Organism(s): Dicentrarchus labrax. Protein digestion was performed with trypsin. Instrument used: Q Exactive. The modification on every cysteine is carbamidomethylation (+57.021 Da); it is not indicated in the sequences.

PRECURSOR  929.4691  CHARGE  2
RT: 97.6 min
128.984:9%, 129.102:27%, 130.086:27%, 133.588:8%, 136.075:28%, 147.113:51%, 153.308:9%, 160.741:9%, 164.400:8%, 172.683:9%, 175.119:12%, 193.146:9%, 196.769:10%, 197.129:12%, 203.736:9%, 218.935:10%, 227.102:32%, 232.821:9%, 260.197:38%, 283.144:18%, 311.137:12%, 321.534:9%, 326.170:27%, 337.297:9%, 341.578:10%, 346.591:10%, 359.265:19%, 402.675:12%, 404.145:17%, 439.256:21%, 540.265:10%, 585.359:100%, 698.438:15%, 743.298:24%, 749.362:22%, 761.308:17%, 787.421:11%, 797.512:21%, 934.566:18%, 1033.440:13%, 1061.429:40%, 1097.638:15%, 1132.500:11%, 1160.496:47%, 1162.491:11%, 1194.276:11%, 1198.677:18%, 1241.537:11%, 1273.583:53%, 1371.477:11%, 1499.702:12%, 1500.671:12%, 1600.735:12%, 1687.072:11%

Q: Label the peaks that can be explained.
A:
147.113,y1
260.197,y2
359.265,y3
585.359,y5
698.438,y6
797.512,y7
934.566,y8
1097.638,y9
1198.677,y10
404.145,b3
761.308,b6
1061.429,b8
1160.496,b9
1273.583,b10
129.102,y1-H2O
130.086,y1-NH3
743.298,b6-H2O
1033.440,a8
1132.500,a9
227.102,int. PE
326.170,int. PEV
439.256,int. VIPE
136.075,Y immonium

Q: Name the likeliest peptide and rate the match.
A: (pyro)-QYEQQTYHVIPEVIK
Certainty: 0.99

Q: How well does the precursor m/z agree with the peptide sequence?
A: Calc. m/z 929.4727, error -3.9 ppm.

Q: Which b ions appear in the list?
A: b3, b6, b8, b9 and b10.

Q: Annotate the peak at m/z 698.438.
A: The signal at m/z 698.438 corresponds to y6, namely the last 6 residues (IPEVIK), charge 1+.